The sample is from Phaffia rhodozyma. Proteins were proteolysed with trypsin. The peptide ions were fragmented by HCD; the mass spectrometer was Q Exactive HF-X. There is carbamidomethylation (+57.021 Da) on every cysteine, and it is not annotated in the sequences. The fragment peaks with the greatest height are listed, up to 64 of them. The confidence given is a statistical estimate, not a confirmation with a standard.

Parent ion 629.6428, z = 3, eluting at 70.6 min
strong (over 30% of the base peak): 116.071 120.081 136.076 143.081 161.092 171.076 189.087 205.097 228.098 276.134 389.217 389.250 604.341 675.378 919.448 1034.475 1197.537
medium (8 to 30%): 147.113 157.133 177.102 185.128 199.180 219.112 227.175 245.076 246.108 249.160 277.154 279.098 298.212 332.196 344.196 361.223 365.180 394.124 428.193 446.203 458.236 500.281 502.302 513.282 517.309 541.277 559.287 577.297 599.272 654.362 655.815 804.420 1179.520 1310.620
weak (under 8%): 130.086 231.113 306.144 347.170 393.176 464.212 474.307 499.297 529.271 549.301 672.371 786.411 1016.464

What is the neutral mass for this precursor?
Taking the proton mass 1.00728 off the m/z and then multiplying by 3 gives 1885.907 Da.

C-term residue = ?
Lysine, symbol K.

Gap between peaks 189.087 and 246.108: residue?
Difference 57.021, in line with glycine (G) (residue mass 57.021).

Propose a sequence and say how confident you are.
STGFALIYDDEASQK[+114.0429]K, 99%

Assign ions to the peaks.
147.11 y1 | 389.25 y2 | 517.31 y3 | 604.34 y4 | 675.38 y5 | 804.42 y6 | 919.45 y7 | 1034.48 y8 | 1197.54 y9 | 599.27 y9 2+ | 1310.62 y10 | 655.82 y10 2+ | 189.09 b2 | 246.11 b3 | 393.18 b4 | 464.21 b5 | 577.30 b6 | 130.09 y1-NH3 | 499.30 y3-H2O | 500.28 y3-NH3 | 786.41 y6-H2O | 1016.46 y8-H2O | 1179.52 y9-H2O | 171.08 b2-H2O | 228.10 b3-H2O | 446.20 b5-H2O | 559.29 b6-H2O | 672.37 b7-H2O | 161.09 a2 | 365.18 a4 | 549.30 a6 | 157.13 internal-AL-CO | 177.10 internal-GF-CO | 185.13 internal-AL | 199.18 internal-LI-CO | 205.10 internal-GF | 219.11 internal-FA | 227.18 internal-LI | 245.08 internal-DE | 249.16 internal-IY-CO | 276.13 internal-GFA | 277.15 internal-IY | 279.10 internal-YD | 298.21 internal-ALI | 306.14 internal-TGF | 332.20 internal-FAL | 389.22 internal-GFAL | 394.12 internal-YDD | 458.24 internal-SQK[+114.0429] | 529.27 internal-ASQK[+114.0429] | 120.08 imm. F | 136.08 imm. Y

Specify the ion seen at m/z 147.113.
The ion y1 accounts for m/z 147.113: the last residue (K), charge 1+.

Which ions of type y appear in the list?
y1, y2, y3, y4, y5, y6, y7, y8, y9 and y10.

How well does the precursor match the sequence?
That is an error of +0.4 ppm, since the calculated m/z is 629.6425.

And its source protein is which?
40S ribosomal protein S24 (A0A0F7SHV2), residues 78 to 93.